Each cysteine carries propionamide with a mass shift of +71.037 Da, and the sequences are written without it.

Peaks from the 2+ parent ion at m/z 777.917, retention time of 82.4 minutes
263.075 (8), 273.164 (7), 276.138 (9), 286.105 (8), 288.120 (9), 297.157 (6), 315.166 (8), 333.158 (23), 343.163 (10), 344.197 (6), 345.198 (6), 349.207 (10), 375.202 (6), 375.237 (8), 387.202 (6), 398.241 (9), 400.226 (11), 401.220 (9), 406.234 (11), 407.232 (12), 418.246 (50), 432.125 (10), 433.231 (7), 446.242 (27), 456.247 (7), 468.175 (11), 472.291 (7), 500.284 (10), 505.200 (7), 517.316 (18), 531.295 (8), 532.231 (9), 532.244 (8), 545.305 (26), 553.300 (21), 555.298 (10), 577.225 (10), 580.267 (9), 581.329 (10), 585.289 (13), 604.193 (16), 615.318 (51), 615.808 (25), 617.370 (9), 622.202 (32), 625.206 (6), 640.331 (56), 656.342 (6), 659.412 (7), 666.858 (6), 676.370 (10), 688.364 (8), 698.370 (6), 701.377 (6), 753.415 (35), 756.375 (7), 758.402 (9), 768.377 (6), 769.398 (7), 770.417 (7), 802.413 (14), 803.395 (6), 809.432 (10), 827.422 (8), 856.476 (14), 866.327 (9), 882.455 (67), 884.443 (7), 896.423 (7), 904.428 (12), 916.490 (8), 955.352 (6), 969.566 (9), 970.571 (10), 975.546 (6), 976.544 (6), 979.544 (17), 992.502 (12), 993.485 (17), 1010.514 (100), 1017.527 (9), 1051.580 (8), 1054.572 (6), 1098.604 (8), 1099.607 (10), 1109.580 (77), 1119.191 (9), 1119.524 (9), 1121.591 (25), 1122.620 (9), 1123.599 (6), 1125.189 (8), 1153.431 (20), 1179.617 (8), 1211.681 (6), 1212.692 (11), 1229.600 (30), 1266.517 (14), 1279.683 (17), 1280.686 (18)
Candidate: GFAGLVQEISFGTTK [confident, 99%]
Elemental formula: C71H111N17O22 | Calculated monoisotopic mass: 1553.8090 Da | Share of listed intensity explained: 45% | Bonds covered: 10 of 14 | Protein: T-complex protein 1 subunit epsilon (CCT5, P48643) | Position in protein: 354-368 | Taxon: Homo sapiens | Neutral mass: 1553.819 Da | Residues whose order the peaks leave open: G1-A3, T13-K15
Explained peaks:
276.138	b3
333.158	b4
349.207	y3
398.241	internal-GLVQ
406.234	y4
418.246	a5
446.242	b5
517.316	a6
545.305	b6
553.300	y5
555.298	y10^2
640.331	y6
656.342	b7-NH3
666.858	y13-H2O^2
753.415	y7
769.398	precursor-NH3^2
802.413	b8
882.455	y8
992.502	y9-H2O
993.485	y9-NH3
1010.514	y9
1109.580	y10
1279.683	y12
1280.686	y12+i

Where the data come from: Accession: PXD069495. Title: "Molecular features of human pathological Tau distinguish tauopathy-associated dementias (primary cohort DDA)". Source organism: Homo sapiens. Sample conditions: material: cerebral cortex; clinical group: chronic traumatic encephalopathy; extract: sarkosyl-insoluble fraction. Proteins were proteolysed with trypsin. The mass spectrometer used for acquisition was timsTOF Pro.